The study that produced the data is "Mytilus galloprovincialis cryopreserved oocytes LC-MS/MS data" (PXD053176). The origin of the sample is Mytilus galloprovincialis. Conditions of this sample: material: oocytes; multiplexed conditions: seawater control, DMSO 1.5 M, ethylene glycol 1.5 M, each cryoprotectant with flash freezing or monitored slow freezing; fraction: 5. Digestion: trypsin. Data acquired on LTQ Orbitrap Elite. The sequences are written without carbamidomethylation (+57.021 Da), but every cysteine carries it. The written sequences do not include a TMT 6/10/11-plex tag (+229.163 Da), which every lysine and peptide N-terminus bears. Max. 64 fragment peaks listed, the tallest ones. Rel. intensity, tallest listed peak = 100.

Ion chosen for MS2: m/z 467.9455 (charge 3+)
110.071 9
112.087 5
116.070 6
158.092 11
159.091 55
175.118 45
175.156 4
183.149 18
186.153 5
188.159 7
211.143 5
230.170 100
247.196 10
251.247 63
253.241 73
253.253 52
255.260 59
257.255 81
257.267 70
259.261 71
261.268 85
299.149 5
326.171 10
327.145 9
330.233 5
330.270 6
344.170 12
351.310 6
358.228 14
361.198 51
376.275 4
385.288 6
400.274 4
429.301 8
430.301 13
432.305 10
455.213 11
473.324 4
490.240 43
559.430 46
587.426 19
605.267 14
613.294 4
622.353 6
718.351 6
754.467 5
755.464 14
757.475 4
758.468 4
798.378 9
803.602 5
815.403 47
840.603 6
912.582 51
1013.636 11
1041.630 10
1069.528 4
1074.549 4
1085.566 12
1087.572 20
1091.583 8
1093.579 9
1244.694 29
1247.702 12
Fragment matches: [(175.12, "y1"), (361.20, "y2"), (490.24, "y3"), (605.27, "y4"), (718.35, "y5"), (815.40, "y6"), (587.43, "b1"), (912.58, "b4"), (1041.63, "b5"), (158.09, "y1-NH3"), (344.17, "y2-NH3"), (798.38, "y6-NH3"), (559.43, "a1"), (1013.64, "a5"), (326.17, "internal PID"), (455.21, "internal PIDE"), (112.09, "imm(R-NH3)"), (159.09, "imm(W)"), (230.17, "tag ion")]
Candidate: KPIDEWR
Assignment confidence: 99%
Theoretical neutral mass: 1400.8182 Da
Mass error: -2.5 ppm
Backbone bonds with an ion: 6 of 6
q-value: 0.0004
Taxon: Mytilus galloprovincialis
Observed mass: 1400.815 Da